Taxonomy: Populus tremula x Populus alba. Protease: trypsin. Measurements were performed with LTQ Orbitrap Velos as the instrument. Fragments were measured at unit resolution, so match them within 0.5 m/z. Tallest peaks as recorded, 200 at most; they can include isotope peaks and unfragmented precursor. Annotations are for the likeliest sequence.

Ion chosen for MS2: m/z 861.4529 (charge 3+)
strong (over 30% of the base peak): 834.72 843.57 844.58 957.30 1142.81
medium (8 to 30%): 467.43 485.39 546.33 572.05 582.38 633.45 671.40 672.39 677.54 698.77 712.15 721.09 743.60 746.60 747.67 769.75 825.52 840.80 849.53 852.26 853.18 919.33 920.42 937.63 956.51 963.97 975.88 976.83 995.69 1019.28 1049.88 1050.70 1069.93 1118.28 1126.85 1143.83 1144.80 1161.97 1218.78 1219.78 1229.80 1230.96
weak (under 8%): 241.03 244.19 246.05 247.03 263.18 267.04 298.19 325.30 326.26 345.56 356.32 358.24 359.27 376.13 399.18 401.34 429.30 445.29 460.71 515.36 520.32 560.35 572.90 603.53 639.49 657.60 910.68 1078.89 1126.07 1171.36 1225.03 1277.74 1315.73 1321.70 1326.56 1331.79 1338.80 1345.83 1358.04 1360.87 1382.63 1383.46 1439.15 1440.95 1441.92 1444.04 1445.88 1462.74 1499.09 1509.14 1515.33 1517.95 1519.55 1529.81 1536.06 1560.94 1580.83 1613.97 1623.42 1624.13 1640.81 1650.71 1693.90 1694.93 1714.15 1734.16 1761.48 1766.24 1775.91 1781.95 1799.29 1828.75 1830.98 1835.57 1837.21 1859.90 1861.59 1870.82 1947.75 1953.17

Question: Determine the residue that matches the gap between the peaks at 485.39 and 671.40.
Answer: That is a gap of 186.01, so it matches tryptophan (W) (residue mass 186.08).

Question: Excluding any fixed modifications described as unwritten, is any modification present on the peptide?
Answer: None to report.

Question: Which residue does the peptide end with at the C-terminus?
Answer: Lysine, written K.

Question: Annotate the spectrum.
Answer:
m/z 445.29: y_4
m/z 546.33: y_5
m/z 633.45: y_6
m/z 746.60: y_7
m/z 1142.81: y_11
m/z 572.05: y_11++
m/z 1229.80: y_12
m/z 1445.88: y_14
m/z 956.51: y_19++
m/z 1049.88: y_20++
m/z 485.39: b_4
m/z 671.40: b_5
m/z 995.69: b_8
m/z 677.54: b_12++
m/z 1440.95: b_13
m/z 721.09: b_13++
m/z 769.75: b_14++
m/z 919.33: b_17++
m/z 975.88: b_18++
m/z 1019.28: b_19++
m/z 1069.93: b_20++
m/z 1126.07: b_21++
m/z 1218.78: b_23++
m/z 467.43: b_4-H2O
m/z 712.15: b_13-H2O++
m/z 1161.97: b_22++ or y_22-H2O++
m/z 747.67: y_7 isotope
m/z 1143.83: y_11 isotope
m/z 1230.96: y_12 isotope
m/z 1441.92: b_13 isotope

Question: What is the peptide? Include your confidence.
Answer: NKELWPNLAADTSPDALLSTLANK
ID confidence: almost certain

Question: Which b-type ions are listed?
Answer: b4, b5, b8, b12, b13, b14, b17, b18, b19, b20, b21 and b23.

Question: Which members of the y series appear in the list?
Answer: y4, y5, y6, y7, y11, y12, y14, y19 and y20.

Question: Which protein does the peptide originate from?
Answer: Uncharacterized protein (POPTR_014G170200v4, A0ACC0RZM0, Populus trichocarpa), residues 453 to 476 (not unique: other genes encoding it, 2).

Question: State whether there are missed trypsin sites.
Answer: The missed-cleavage count is 1, with no cut after K2.